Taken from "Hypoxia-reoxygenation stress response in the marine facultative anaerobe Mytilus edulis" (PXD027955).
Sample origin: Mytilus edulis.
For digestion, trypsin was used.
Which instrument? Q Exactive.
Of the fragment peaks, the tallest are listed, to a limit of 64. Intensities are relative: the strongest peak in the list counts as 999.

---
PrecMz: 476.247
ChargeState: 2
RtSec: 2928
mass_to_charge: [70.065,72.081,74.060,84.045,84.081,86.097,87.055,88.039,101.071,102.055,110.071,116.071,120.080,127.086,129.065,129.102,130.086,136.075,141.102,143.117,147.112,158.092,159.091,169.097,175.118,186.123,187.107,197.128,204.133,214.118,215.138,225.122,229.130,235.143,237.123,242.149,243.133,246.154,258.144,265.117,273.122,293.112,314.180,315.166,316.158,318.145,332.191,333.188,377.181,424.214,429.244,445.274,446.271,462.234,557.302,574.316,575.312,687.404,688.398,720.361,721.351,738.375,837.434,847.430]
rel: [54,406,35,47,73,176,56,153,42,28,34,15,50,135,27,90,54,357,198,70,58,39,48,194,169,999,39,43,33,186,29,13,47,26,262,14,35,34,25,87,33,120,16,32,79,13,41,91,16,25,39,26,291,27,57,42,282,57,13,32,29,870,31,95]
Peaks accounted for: y1 = 175.118, y2 = 246.154, y3 = 333.188, y4 = 446.271, y5 = 575.312, y6 = 738.375, b2 = 214.118, b3 = 377.181, y1-NH3 = 158.092, y2-NH3 = 229.130, y3-NH3 = 316.158, y4-NH3 = 429.244, y5-H2O = 557.302, y6-H2O = 720.361, y6-NH3 = 721.351, a1 = 87.055, a2 = 186.123, internal EL-CO = 215.138, internal EL-H2O = 225.122, internal EL = 243.133, internal YE-CO = 265.117, internal YE = 293.112, imm. V = 72.081, imm. E-H2O = 84.045, imm. L/I = 86.097, imm. E = 102.055, imm. Y = 136.075
Suggested sequence: NVYELSAR
Confidence in the match: confident, 99%
Close rivals: n/a
Molecular formula: C41H66N12O14; Monoisotopic mass: 950.4821 Da; Bond coverage: 6 of 7; Source protein: Uncharacterized protein (MEDL_12583, A0A8S3QXK3); Protein positions: 306-313; Protein's organism: Mytilus edulis